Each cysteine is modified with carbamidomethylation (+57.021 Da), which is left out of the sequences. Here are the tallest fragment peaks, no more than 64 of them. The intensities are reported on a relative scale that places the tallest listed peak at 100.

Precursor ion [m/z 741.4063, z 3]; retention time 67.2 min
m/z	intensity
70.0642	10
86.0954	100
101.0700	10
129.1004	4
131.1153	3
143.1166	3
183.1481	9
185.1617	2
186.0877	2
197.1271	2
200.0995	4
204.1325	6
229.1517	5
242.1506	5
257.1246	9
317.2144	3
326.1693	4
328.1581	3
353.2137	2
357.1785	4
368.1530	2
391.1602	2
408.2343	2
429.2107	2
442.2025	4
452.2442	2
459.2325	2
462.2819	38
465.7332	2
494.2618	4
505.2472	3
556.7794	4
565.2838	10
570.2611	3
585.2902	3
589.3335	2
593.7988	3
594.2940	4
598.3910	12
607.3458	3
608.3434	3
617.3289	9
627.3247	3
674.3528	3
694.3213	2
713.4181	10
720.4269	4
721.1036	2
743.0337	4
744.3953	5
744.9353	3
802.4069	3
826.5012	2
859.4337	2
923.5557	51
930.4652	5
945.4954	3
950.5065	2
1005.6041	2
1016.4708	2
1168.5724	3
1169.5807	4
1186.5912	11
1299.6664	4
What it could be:
* LQDFLGQGAQAGIPIDPALIGK (confidence 99%)
Elemental formula: C101H164N26O30 | Precursor error: -6.1 ppm | Share of listed intensity explained: 74% | Taxon: Pseudomonas taiwanensis | Stretches of unproven order: L1-Q2, F4-L5, Q10-G12, P17-L19, G21-K22
Identified fragments: immonium P 70.0642, immonium L/I 86.0954, immonium Q 101.0700, y1-H2O 129.1004, internal GQ 186.0877, y2 204.1325, b2 242.1506, internal QGA 257.1246, y3 317.2144, internal PID 326.1693, b3 357.1785, internal QDF 391.1602, y9^2 462.2819, internal PIDPA 494.2618, a5 589.3335, y6 598.3910, internal PIDPAL 607.3458, b5 617.3289, b6 674.3528, y7 713.4181, b7 802.4069, y8 826.5012, b8 859.4337, y9 923.5557, b9 930.4652, b12-H2O 1168.5724, b12-H2O isotope 1169.5807, b12 1186.5912, b13 1299.6664

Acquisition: Species: Pseudomonas taiwanensis. The protease here was trypsin. MS instrument: 6550 iFunnel Q-TOF LC/MS.